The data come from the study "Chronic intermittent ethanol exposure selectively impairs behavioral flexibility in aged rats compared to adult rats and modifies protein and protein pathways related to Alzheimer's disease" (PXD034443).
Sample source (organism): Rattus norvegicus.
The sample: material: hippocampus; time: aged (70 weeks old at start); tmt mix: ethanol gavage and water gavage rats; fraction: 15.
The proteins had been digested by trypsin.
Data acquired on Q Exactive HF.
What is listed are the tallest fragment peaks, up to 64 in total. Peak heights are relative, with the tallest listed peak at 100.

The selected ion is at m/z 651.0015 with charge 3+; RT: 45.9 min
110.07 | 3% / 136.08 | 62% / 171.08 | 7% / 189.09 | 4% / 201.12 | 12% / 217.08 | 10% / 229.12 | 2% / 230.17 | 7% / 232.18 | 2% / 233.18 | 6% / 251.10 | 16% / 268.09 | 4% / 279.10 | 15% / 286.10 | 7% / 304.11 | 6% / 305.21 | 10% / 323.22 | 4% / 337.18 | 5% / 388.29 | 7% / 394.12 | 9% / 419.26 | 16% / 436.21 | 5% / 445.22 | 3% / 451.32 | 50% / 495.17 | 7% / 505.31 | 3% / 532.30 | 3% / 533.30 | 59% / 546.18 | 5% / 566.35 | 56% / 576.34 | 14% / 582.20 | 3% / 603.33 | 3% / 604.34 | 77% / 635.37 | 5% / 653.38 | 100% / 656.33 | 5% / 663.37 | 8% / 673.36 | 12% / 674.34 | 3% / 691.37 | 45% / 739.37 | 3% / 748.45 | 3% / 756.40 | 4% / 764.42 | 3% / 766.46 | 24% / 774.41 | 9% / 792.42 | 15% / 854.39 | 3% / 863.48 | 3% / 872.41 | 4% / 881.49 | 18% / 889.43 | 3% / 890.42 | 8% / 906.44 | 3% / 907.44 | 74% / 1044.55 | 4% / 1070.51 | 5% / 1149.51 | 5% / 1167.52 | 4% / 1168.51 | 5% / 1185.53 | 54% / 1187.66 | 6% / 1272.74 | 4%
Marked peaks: y3 653.38, b3 604.34, b6 907.44, Imm-Y 136.08, b2 533.30, y2 566.35, b8 1185.53, y1 451.32, b4 691.37, y4 766.46, y5 881.49, internal DY-CO 251.10, b1 419.26, internal DY 279.10, b5 792.42, a3 576.34, internal LS 201.12, b4-H2O 673.36, whole tag 305.21, internal TD 217.08, b5-H2O 774.41, internal DYD 394.12, b6-NH3 890.42, a4 663.37, internal STD-H2O 286.10, internal TDYD 495.17, internal ST-H2O 171.08, internal STD 304.11, y3-H2O 635.37, b8-NH3 1168.51, b7 1070.51, b8-H2O 1167.52, internal ST 189.09, y6 1044.55, b6-H2O 889.43, a5 764.42, a2 505.31, y5-H2O 863.48, y4-H2O 748.45, internal DL 229.12
Peptide call: [+304.2071]-NNASTDYDLSDK[+304.2071]
Probability correct: 99%
Modified residues: a TMTpro tag on the N-terminus and a TMTpro tag on K12
Chemical formula: C70[13C]14H133N17[15N]4O31
Theoretical neutral mass: 1949.9827 Da
Bond coverage: 11 of 11
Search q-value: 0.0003
From protein: Large ribosomal subunit protein uL3 (Rpl3, P21531)
Residues: 301-312
Precursor neutral mass: 1949.983 Da